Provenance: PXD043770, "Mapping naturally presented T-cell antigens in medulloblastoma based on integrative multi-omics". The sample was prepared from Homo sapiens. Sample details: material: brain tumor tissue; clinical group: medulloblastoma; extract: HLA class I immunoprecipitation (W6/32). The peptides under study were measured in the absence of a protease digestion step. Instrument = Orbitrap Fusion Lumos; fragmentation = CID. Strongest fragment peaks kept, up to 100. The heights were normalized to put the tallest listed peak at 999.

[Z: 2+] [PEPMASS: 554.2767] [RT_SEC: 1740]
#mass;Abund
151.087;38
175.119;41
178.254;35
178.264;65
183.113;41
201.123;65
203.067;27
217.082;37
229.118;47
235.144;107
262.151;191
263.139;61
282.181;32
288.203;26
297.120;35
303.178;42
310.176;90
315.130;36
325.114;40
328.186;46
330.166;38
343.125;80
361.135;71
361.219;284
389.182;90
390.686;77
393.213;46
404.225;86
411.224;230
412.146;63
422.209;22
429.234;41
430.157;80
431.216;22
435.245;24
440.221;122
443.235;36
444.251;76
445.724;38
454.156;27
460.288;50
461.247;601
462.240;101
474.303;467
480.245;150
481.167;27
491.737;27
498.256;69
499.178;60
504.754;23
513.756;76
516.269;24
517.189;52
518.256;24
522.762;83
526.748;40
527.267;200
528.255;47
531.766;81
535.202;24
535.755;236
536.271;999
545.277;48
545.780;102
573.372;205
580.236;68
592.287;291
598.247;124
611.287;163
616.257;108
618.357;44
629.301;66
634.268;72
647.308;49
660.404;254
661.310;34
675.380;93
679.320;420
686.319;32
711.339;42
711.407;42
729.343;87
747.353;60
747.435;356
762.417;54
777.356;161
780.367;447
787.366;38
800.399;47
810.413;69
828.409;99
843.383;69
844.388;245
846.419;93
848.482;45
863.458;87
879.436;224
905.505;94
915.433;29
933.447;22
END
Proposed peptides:
- EVVTSMGTQR (99%)
Formula: C44H78N14O17S; Cleavages seen: 8 of 9; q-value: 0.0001; Organism: Homo sapiens; Stretches of unproven order: E1-V2
Assigned peaks:
y4: 461.247
y7: 780.367
y6: 679.320
y5: 592.287
b4-18: 411.224
y8: 879.436
y8^2: 440.221
b3-18: 310.176
y3: 404.225
y7^2: 390.686
b5-18: 498.256
b6-18: 629.301
a2: 201.123
b6: 647.308
b2: 229.118
b3: 328.186
y2: 303.178
y1: 175.119
b4: 429.234
b8-18: 787.366
y4-18: 443.235
y6-18: 661.310
b7-18: 686.319
b5: 516.269
y8-18^2: 431.216